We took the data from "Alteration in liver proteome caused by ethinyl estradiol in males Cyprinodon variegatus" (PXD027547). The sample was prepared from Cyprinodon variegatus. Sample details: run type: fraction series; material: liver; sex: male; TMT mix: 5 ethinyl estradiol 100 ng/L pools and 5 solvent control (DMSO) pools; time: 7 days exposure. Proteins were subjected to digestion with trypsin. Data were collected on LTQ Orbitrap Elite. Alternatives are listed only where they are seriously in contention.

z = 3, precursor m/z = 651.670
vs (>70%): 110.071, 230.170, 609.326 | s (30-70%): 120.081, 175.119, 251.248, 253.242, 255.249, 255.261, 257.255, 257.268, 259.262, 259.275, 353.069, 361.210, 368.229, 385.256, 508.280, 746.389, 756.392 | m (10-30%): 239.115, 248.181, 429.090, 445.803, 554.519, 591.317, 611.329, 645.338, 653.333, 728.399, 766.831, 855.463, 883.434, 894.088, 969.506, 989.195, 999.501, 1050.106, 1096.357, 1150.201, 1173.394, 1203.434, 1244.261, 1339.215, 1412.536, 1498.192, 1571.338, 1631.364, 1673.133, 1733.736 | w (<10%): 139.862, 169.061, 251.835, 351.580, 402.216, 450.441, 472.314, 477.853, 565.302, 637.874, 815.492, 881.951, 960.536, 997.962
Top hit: [+229.1629]-MFTFVNTHTMEPLR (prob. 0.99)
Formula: C85[13C]4H138N21[15N]O23S2
Measured neutral mass: 1951.988 Da
Fragment annotation: 110.071 -> Imm-H | 120.081 -> Imm-F | 175.119 -> y1 | 230.170 -> tag ion | 361.210 -> b1 | 368.229 -> y3-NH3 | 385.256 -> y3 | 508.280 -> b2 | 591.317 -> b3-H2O | 609.326 -> b3 | 645.338 -> y5 | 728.399 -> a4 | 746.389 -> y6 | 756.392 -> b4 | 855.463 -> b5 | 969.506 -> b6